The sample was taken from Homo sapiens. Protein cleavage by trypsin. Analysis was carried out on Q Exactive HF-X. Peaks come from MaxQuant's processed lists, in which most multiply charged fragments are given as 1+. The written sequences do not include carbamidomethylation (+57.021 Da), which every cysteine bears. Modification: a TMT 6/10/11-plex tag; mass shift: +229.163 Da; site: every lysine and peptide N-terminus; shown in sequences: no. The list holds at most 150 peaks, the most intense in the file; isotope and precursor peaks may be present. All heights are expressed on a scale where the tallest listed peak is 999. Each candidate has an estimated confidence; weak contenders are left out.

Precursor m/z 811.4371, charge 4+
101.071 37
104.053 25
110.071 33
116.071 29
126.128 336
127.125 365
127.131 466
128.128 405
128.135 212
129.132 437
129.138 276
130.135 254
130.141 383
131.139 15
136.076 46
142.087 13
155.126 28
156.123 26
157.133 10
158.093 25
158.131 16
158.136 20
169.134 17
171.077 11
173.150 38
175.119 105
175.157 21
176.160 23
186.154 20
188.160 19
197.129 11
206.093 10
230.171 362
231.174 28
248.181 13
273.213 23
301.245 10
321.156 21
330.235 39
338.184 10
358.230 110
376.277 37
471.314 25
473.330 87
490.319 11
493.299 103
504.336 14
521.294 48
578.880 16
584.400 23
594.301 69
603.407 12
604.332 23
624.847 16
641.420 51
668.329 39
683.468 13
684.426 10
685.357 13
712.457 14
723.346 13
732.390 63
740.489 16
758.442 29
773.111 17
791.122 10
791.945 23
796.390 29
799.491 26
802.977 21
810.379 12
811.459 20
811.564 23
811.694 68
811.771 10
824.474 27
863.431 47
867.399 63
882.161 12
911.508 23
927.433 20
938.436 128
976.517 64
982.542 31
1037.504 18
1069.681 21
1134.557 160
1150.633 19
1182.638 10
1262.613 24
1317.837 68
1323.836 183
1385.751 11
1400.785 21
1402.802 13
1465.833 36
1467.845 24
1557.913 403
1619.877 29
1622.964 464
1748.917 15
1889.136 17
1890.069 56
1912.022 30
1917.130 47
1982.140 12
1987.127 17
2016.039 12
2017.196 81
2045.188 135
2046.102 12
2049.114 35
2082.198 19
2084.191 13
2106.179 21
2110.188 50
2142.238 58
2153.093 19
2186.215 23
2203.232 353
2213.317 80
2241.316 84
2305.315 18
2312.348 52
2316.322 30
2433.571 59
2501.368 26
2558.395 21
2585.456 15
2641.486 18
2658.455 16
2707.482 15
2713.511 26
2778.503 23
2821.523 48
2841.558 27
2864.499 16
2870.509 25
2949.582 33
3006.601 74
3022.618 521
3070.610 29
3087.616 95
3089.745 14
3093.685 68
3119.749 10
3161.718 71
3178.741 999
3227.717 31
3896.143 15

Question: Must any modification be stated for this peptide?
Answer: Yes. Mods: oxidation on M3.

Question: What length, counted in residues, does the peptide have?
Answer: 22 residues long.

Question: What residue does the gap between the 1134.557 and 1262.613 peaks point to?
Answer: Here the gap is 128.056, a match for glutamine (Q) with its residue mass of 128.059.

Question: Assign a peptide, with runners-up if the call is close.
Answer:
#1 QYM[Oxidation]QMLPKEKQPVAGSEGAQYR 0.99

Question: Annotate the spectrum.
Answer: {"175.119": "y1", "338.184": "y2", "594.301": "y5", "723.346": "y6", "867.399": "y8", "938.436": "y9", "1037.504": "y10", "1134.557": "y11", "1262.613": "y12", "1619.877": "y13", "1748.917": "y14", "2106.179": "y15", "2203.232": "y16", "2316.322": "y17", "358.230": "b1", "521.294": "b2", "668.329": "b3", "796.390": "b4", "927.433": "b5", "2305.315": "b13", "158.093": "y1-NH3", "321.156": "y2-NH3", "2186.215": "y16-NH3", "2558.395": "y19-NH3", "2658.455": "y20-CH4SO", "2821.523": "y21-CH4SO", "604.332": "b3-CH4SO", "732.390": "b4-CH4SO", "863.431": "b5-CH4SO", "976.517": "b6-CH4SO", "1917.130": "b10-CH4SO", "2045.188": "b11-CH4SO", "2142.238": "b12-CH4SO", "2241.316": "b13-CH4SO", "2312.348": "b14-CH4SO", "2585.456": "b17-CH4SO", "2713.511": "b19-CH4SO", "2841.558": "b20-CH4SO", "330.235": "a1", "493.299": "a2", "1069.681": "internal PKEKQ", "101.071": "Q immonium", "104.053": "M immonium", "136.076": "Y immonium", "230.171": "whole tag", "126.128": "reporter", "127.125": "reporter", "127.131": "reporter", "128.128": "reporter", "128.135": "reporter", "129.132": "reporter", "129.138": "reporter", "130.135": "reporter", "130.141": "reporter", "131.139": "reporter", "231.174": "whole tag iso1"}